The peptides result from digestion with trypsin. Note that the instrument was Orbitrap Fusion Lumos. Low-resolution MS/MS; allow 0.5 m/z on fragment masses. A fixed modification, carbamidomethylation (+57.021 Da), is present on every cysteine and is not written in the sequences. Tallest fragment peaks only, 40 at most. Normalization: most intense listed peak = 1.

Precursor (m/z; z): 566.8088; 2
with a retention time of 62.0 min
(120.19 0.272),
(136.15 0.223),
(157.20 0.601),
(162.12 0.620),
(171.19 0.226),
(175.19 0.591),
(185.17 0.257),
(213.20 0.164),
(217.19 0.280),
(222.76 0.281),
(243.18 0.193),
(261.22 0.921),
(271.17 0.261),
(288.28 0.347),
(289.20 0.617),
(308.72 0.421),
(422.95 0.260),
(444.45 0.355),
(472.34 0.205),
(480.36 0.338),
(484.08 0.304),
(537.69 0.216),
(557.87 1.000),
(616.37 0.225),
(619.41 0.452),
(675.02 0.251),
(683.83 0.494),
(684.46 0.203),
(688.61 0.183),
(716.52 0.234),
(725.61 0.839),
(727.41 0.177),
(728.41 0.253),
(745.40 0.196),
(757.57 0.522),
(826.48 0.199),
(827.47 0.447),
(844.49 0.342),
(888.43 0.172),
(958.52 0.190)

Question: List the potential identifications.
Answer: (ac)-FVVEGDLRR - fairly high

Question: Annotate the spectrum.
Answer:
ion	m/z
precursor-H2O^2	557.87
a2	261.22
a1	162.12
b2	289.20
y1-H2O	157.20
y1	175.19
y5^2	308.72
y3	444.45
y7	844.49
imm. F	120.19
b2-H2O	271.17
y7^2	422.95
y6-NH3	728.41
y5	616.37
y8^2	472.34
y7-H2O	826.48
y6	745.40
b8	958.52
y6-H2O	727.41

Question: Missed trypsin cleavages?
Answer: missed=1; after R8.

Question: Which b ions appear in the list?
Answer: b2 and b8.

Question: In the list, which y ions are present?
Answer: y1, y3, y5, y6, y7 and y8.

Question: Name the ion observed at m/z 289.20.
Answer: mz=289.20; ion=b2; description=the first 2 residues (FV), charge 1+